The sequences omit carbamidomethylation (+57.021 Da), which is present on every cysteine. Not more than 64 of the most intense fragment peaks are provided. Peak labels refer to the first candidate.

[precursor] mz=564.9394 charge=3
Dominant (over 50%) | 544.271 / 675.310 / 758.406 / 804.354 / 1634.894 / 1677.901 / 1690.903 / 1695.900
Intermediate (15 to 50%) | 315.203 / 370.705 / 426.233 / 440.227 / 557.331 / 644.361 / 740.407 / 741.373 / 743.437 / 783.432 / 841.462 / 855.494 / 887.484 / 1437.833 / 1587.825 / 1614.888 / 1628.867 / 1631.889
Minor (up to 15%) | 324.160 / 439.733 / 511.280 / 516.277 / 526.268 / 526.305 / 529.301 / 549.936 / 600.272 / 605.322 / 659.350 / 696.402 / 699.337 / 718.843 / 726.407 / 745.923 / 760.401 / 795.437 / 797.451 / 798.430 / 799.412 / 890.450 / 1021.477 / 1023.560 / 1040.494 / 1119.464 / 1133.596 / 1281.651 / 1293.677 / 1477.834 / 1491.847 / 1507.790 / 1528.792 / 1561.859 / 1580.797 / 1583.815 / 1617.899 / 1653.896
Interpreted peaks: 315.20: y3+ +PAK; 557.33: y5+ +IE; 644.36: y6+ +S; 758.41: y7+ +N; 544.27: b6+; 675.31: b7+ +M; 804.35: b8+ +E; 426.23: y4-H2O+; 740.41: y7-H2O+; 741.37: y7-NH3+; 370.71: y7-H2O++; 526.27: b6-H2O+; 516.28: a6+
Match: SGKDGVMEMNSIEPAK
Certainty: 0.90
Mods: none | Elemental formula: C69H117N19O26S2 | Calculated mass: 1691.7859 Da | Precursor error: +6.2 ppm | Share of listed intensity explained: 36% | Species: Homo sapiens | Measured neutral mass: 1691.796 Da | Residues the ladder does not order: S1-V6, I12-E13, P14-K16

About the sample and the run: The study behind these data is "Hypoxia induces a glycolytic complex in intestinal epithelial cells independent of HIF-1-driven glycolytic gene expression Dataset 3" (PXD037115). Taxon: Homo sapiens. The sample: strain: Caco-2; material: cells. Proteins were cut into peptides with trypsin. Instrument: Q Exactive. Where isotope peaks gave a fragment's charge, it was converted to its singly charged m/z.